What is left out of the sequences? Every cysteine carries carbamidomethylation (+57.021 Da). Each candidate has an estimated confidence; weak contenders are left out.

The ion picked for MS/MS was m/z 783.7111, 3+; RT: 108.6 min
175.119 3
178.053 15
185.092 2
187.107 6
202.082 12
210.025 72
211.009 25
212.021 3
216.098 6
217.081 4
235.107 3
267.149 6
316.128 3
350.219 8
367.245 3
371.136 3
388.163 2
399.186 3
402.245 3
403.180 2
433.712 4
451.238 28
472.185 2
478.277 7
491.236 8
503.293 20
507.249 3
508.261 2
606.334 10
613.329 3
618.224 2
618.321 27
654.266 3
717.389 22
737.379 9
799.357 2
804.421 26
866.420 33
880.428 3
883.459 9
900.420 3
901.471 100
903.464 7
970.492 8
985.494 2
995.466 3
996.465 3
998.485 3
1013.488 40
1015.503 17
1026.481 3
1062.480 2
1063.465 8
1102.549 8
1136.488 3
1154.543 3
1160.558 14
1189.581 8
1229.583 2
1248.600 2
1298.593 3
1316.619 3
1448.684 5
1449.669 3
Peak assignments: y1 175.119; int(PS) 185.092; int(SV) 187.107; int(SN) 202.082; int(DT) 217.081; int(FS) 235.107; b3 350.219; int(QQM) 388.163; int(PSVD) 399.186; y3 402.245; int(SVDT) 403.180; b7^2 433.712; y8^2 451.238; b4 478.277; y4 503.293; b8^2 507.249; y9^2 508.261; b5 606.334; y5 618.321; y6 717.389; b6 737.379; y7 804.421; b7 866.420; y8-H2O 883.459; y8 901.471; a8 985.494; b8-H2O 995.466; b8-NH3 996.465; y9-NH3 998.485; b8 1013.488; y10 1102.549; b9 1160.558; y11 1189.581; b10-H2O 1229.583; b11-H2O 1316.619
Proposed peptide: VLHQQMEFFSSNPSVDTLNR
Estimated probability: 0.90
Other candidates: none in contention
Monoisotopic mass: 2348.1219 Da; Mass error: -4.4 ppm; Intensity explained: 66%; Measured neutral mass: 2348.111 Da

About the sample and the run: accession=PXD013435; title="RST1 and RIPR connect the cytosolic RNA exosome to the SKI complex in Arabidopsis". Material from Arabidopsis thaliana was analysed. Recorded for this sample: strain: Col-0; material: flower buds. The peptides come from proteins digested with trypsin. Measurements were performed with Q Exactive as the instrument.